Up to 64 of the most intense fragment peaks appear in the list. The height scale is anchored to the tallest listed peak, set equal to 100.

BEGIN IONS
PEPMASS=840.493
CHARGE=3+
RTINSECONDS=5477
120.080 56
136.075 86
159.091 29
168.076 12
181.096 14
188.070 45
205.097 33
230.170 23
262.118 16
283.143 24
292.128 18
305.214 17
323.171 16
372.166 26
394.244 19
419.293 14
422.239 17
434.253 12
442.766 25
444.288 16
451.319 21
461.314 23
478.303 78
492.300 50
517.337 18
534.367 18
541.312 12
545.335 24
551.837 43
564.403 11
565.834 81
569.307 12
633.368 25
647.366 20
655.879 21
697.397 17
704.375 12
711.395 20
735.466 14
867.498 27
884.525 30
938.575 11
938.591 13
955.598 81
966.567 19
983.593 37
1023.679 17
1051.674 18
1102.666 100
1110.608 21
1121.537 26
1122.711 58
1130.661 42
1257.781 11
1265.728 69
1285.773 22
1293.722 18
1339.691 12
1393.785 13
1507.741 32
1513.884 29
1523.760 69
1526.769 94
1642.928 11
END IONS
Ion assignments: 451.319 -> y1 +K(tmtpro), 564.403 -> y2 +L, 735.466 -> y4 +GN, 938.591 -> b3 +(tmtpro)-K(tmtpro)NS, 1051.674 -> b4 +I, 1122.711 -> b5 +A, 1285.773 -> b6 +Y, 1513.884 -> b8 +LD, 1642.928 -> b9 +E, 517.337 -> b4-H2O++, 1023.679 -> a4, 1257.781 -> a6, 136.075 -> imm(Y), 305.214 -> intact tag
Sequence: (tmtpro)-K(tmtpro)NSIAYLDEAAGNLK(tmtpro) (0.90)
Formula: C94[13C]21H190N22[15N]6O33
Calculated monoisotopic mass: 2518.4577 Da
Bonds covered: 9 of 14
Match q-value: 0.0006
Protein: Collagen alpha-1(II) chain (Col2a1, P28481)
Position in protein: 1394-1408
Taxon: Mus musculus
Neutral mass: 2518.457 Da
Termini: one end was not made by the enzyme
Stretches of unproven order: K1-S3, L7-D8, G12-N13

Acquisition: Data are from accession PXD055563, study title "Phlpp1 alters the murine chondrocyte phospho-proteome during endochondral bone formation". Source organism: Mus musculus. Experimental condition: material: chondrocytes; extract: total protein (unenriched); fraction: 12. Proteins were digested with trypsin. Measurements were performed with Orbitrap Fusion Lumos as the instrument.